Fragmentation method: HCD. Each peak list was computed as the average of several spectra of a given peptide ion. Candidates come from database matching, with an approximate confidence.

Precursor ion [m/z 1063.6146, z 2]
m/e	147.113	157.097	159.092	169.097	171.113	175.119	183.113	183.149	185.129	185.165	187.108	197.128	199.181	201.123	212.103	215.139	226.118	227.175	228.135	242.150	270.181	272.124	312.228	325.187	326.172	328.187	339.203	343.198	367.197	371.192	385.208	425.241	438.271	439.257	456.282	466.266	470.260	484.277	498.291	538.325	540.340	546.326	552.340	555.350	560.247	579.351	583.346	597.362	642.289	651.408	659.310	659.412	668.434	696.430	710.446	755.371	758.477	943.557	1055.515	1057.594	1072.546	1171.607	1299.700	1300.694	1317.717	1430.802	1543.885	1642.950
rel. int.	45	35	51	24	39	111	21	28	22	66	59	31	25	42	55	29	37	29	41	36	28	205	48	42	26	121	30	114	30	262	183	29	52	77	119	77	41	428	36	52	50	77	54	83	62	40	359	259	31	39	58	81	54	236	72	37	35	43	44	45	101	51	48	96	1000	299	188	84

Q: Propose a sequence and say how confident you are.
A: {"GVDVLVIIPYNGQVLSNVVK": "99%"}

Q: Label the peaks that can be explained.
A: 147.113 = y1, 157.097 = b2, 183.113 = int LS-H2O, 199.181 = int II-CO, 201.123 = int LS, 227.175 = int II, 228.135 = int QV, 272.124 = b3, 312.228 = int VLV, 328.187 = int DVL, 343.198 = a4, 371.192 = b4, 456.282 = a5, 466.266 = b5-H2O, 484.277 = b5, 546.326 = y5, 555.350 = a6, 560.247 = int PYNGQ, 583.346 = b6, 659.310 = int PYNGQV, 659.412 = y6, 668.434 = a7, 696.430 = b7, 758.477 = y7, 943.557 = y9, 1057.594 = y10, 1299.700 = y12-H2O, 1300.694 = y12-NH3, 1317.717 = y12, 1430.802 = y13, 1543.885 = y14, 1642.950 = y15

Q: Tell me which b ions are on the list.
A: b2, b3, b4, b5, b6 and b7.

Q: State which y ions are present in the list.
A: y1, y5, y6, y7, y9, y10, y12, y13, y14 and y15.

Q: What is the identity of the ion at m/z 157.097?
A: m/z 157.097, ion b2, the first 2 residues (GV), charge 1+.